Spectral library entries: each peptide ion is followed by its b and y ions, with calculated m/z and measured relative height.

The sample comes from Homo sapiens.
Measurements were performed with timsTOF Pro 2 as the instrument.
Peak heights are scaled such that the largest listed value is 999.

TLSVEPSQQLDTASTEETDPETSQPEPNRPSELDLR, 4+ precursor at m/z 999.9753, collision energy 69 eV
(215.139) 122 b2
(288.203) 999 y2
(302.171) 86 b3
(401.239) 119 b4
(403.230) 143 y3
(516.314) 65 y4
(530.282) 265 b5
(598.823) 135 y10++
(627.335) 102 b6
(645.357) 101 y5
(663.344) 128 y11++
(711.870) 356 y12++
(714.367) 94 b7
(732.389) 91 y6
(775.900) 106 y13++
(819.416) 232 y14++
(829.441) 136 y7
(842.425) 123 b8
(869.940) 106 y15++
(934.461) 97 y16++
(970.484) 154 b9
(982.987) 461 y17++
(985.543) 70 y8
(1040.501) 146 y18++
(1083.568) 128 b10
(1091.025) 62 y19++
(1099.585) 67 y9
(1155.546) 232 y20++
(1196.638) 49 y10
(1198.595) 80 b11
(1220.067) 122 y21++
(1270.591) 68 y22++
(1299.643) 65 b12
(1314.107) 162 y23++
(1349.626) 99 y24++
(1370.680) 97 b13
(1400.149) 75 y25++
(1457.663) 156 y26++
(1457.712) 29 b14
(1514.205) 34 y27++
(1558.760) 15 b15
(1633.253) 97 b30++
(1687.802) 32 b16
(1734.306) 65 y31++
(1797.832) 16 b33++
(1816.845) 55 b17

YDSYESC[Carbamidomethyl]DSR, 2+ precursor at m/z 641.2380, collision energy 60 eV
(175.119) 757 y1
(262.151) 999 y2
(279.098) 363 b2
(366.130) 737 b3
(624.241) 504 y5
(753.283) 878 y6
(916.346) 373 y7
(1003.379) 565 y8
(1118.406) 394 y9

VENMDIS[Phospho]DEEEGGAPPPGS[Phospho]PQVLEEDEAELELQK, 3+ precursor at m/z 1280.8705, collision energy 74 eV
(229.118) 578 b2
(275.171) 471 y2
(343.161) 434 b3
(388.255) 346 y3
(474.202) 170 b4
(517.298) 867 y4
(589.229) 402 b5
(630.382) 421 y5
(666.812) 364 y11++
(702.313) 220 b6
(723.354) 496 y12++
(759.425) 421 y6
(772.888) 572 y13++
(830.462) 540 y7
(869.311) 57 b7
(885.444) 270 y15++
(959.504) 396 y8
(968.943) 251 y16++
(984.338) 302 b8
(1045.980) 465 y18++
(1074.531) 258 y9
(1094.506) 352 y19++
(1113.381) 402 b9
(1143.033) 999 y20++
(1178.551) 270 y21++
(1203.574) 270 y10
(1207.062) 302 y22++
(1235.573) 459 y23++
(1242.423) 138 b10
(1300.094) 264 y24++
(1332.617) 308 y11
(1364.615) 396 y25++
(1371.466) 245 b11
(1428.487) 232 b12
(1445.701) 289 y12
(1485.509) 82 b13
(1544.769) 138 y13
(1556.546) 402 b14
(1570.149) 258 y28++
(1653.599) 333 b15
(1672.828) 82 y14
(1684.205) 339 y30++
(1749.725) 119 y31++
(1769.880) 220 y15
(1806.747) 119 y32++

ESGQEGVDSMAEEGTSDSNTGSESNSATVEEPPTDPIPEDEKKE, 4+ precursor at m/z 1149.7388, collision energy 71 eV
(217.082) 655 b2
(276.155) 524 y2
(402.162) 827 b4
(404.250) 753 y3
(437.711) 991 y7++
(531.205) 377 b5
(533.293) 180 y4
(588.226) 532 b6
(648.320) 442 y5
(687.294) 467 b7
(699.343) 197 y12++
(747.870) 655 y13++
(802.321) 999 b8
(812.391) 524 y14++
(874.415) 540 y7
(876.912) 614 y15++
(889.353) 434 b9
(926.447) 516 y16++
(987.499) 532 y8
(1012.489) 622 y18++
(1020.394) 205 b10
(1084.552) 328 y9
(1091.431) 319 b11
(1220.474) 172 b12
(1221.064) 426 y22++
(1264.580) 639 y23++
(1293.090) 540 y24++
(1343.614) 410 y25++
(1397.679) 82 y12
(1444.152) 344 y27++
(1494.732) 254 y13
(1501.665) 180 y28++
(1623.775) 459 y14
(1624.216) 213 y31++
(1752.817) 205 y15
(1910.719) 581 b19

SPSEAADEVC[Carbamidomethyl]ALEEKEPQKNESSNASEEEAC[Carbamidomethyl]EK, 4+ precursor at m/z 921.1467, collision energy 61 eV
(185.092) 154 b2
(254.115) 778 y4++
(272.124) 416 b3
(276.155) 461 y2
(383.158) 158 y6++
(401.167) 859 b4
(436.186) 583 y3
(472.204) 398 b5
(491.195) 181 y8++
(507.223) 678 y4
(543.241) 267 b6
(627.251) 353 y11++
(636.266) 411 y5
(658.268) 380 b7
(765.308) 339 y6
(787.310) 470 b8
(808.859) 316 b15++
(856.357) 149 y15++
(873.380) 520 b16++
(886.379) 167 b9
(894.351) 312 y7
(920.387) 240 y16++
(921.907) 999 b17++
(968.913) 353 y17++
(981.383) 696 y8
(985.936) 316 b18++
(1033.434) 664 y18++
(1046.410) 208 b10
(1052.420) 276 y9
(1097.482) 271 y19++
(1107.005) 136 b20++
(1117.447) 217 b11
(1162.003) 194 y20++
(1166.463) 167 y10
(1226.524) 316 y21++
(1253.495) 371 y11
(1283.067) 185 y22++
(1318.585) 258 y23++
(1340.527) 230 y12
(1359.573) 95 b13
(1398.600) 520 y24++
(1469.570) 235 y13
(1488.616) 154 b14
(1512.656) 113 y26++
(1523.657) 81 b28++
(1570.169) 212 y27++
(1583.613) 108 y14
(1839.766) 208 y16
(1936.819) 285 y17

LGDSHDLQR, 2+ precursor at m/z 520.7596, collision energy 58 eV
(175.119) 421 y1
(303.178) 720 y2
(416.262) 896 y3
(531.289) 999 y4
(625.258) 152 b6
(668.347) 328 y5
(755.379) 529 y6
(870.406) 59 y7
(927.428) 220 y8

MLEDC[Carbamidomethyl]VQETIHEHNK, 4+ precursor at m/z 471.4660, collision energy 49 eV
(245.132) 530 b2
(261.156) 782 y2
(374.174) 879 b3
(398.215) 409 y3
(489.201) 999 b4
(527.257) 626 y4
(664.316) 433 y5
(878.448) 445 y7

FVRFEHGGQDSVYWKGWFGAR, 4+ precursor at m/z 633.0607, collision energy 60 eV
(247.144) 362 b2
(303.178) 749 y3
(403.245) 418 b3
(408.711) 575 b6++
(437.222) 556 b7++
(450.246) 387 y4
(465.733) 250 b8++
(529.762) 431 b9++
(550.314) 325 b4
(587.275) 624 b10++
(630.791) 456 b11++
(636.325) 331 y5
(679.356) 306 b5
(680.326) 481 b12++
(693.347) 999 y6
(736.359) 306 y12++
(816.415) 144 b6
(821.442) 375 y7
(873.437) 387 b7
(930.458) 162 b8
(947.455) 225 b16++
(990.461) 244 y17++
(1007.521) 481 y8
(1058.517) 156 b9
(1173.544) 244 b10
(1269.653) 375 y10
(1471.712) 125 y12

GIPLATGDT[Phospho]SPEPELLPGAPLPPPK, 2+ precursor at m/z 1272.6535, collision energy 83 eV
(244.166) 257 y2
(268.166) 184 b3
(341.218) 507 y3
(438.271) 999 y4
(452.287) 235 b5
(551.355) 148 y5
(553.334) 172 b6
(610.356) 130 b7
(648.408) 205 y6
(719.445) 97 y7
(725.383) 163 b8
(776.466) 175 y8
(873.519) 356 y9
(906.397) 127 b9
(986.603) 220 y10
(993.429) 103 b10
(1099.687) 178 y11
(1219.524) 148 b12
(1316.577) 193 b13
(1325.783) 127 y13
(1445.620) 85 b14
(1551.878) 63 y15
(1558.704) 87 b15
(1671.788) 106 b16
(1768.840) 127 b17
(1819.924) 72 y17
(1896.899) 27 b19
(1934.951) 30 y18
(1991.973) 160 y19
(1993.952) 133 b20

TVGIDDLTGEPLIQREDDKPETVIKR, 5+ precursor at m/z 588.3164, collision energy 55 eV
(201.123) 234 b2
(258.145) 326 b3
(303.214) 319 y2
(371.229) 383 b4
(373.232) 489 y6++
(416.298) 347 y3
(486.256) 574 b5
(515.366) 333 y4
(601.283) 425 b6
(616.414) 942 y5
(745.457) 326 y6
(807.434) 489 y13++
(842.509) 999 y7
(863.976) 361 y14++
(920.518) 588 y15++
(969.044) 453 y16++
(970.604) 369 y8
(984.481) 361 b18++
(1048.529) 234 b19++
(1085.631) 248 y9
(1098.531) 326 b11
(1329.701) 198 y11

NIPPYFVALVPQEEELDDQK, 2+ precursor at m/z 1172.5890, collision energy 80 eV
(228.134) 236 b2
(275.171) 537 y2
(325.187) 659 b3
(390.198) 358 y3
(422.240) 434 b4
(505.225) 311 y4
(585.303) 650 b5
(618.309) 556 y5
(732.372) 528 b6
(747.352) 405 y6
(831.440) 999 b7
(902.477) 565 b8
(1005.437) 396 y8
(1015.561) 179 b9
(1114.630) 971 b10
(1230.548) 744 y10
(1329.617) 113 y11
(1442.701) 405 y12
(1513.738) 85 y13
(1612.807) 207 y14

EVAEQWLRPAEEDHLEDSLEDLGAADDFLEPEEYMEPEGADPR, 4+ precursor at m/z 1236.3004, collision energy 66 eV
(272.172) 999 y2
(371.180) 185 y7++
(387.199) 148 y3
(435.701) 364 y8++
(501.221) 339 y9++
(515.257) 339 y5
(741.353) 567 y7
(760.322) 487 y13++
(824.843) 462 y14++
(870.395) 321 y8
(1001.436) 389 y9
(1012.521) 136 b8
(1067.987) 358 b18++
(1164.499) 173 y10
(1189.051) 173 b20++
(1303.106) 438 b22++
(1331.617) 74 b23++
(1402.654) 432 b25++
(1422.584) 302 y12
(1517.681) 142 b27++
(1519.637) 173 y13
(1648.680) 278 y14
(1712.279) 500 b30++
(1752.749) 240 y31++

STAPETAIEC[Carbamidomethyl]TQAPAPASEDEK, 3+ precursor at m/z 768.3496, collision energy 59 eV
(276.155) 716 y2
(357.177) 399 b4
(388.177) 999 y7++
(391.182) 393 y3
(472.222) 664 y9++
(486.219) 491 b5
(520.225) 335 y4
(607.257) 445 y5
(622.294) 196 y12++
(658.304) 358 b7
(678.294) 300 y6
(771.388) 814 b8
(775.347) 491 y7
(823.372) 144 y15++
(846.384) 271 y8
(900.431) 254 b9
(943.437) 393 y9
(1014.474) 75 y10
(1060.462) 231 b10
(1142.532) 237 y11
(1161.509) 225 b11
(1243.580) 225 y12
(1360.605) 254 b13
(1403.611) 104 y13
(1532.653) 283 y14

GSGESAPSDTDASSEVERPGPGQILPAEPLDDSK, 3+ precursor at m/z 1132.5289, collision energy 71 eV
(464.199) 986 y4
(489.194) 807 b6
(577.283) 448 y5
(674.336) 999 y6
(817.425) 768 y16++
(874.415) 256 y8
(881.872) 819 b18++
(895.476) 615 y17++
(971.468) 935 y9
(1009.531) 615 y19++
(1161.085) 973 y22++
(1196.603) 807 y23++
(1304.641) 359 y25++
(1362.154) 551 y26++
(1405.670) 423 y27++
(1454.196) 538 y28++
(1489.715) 730 y29++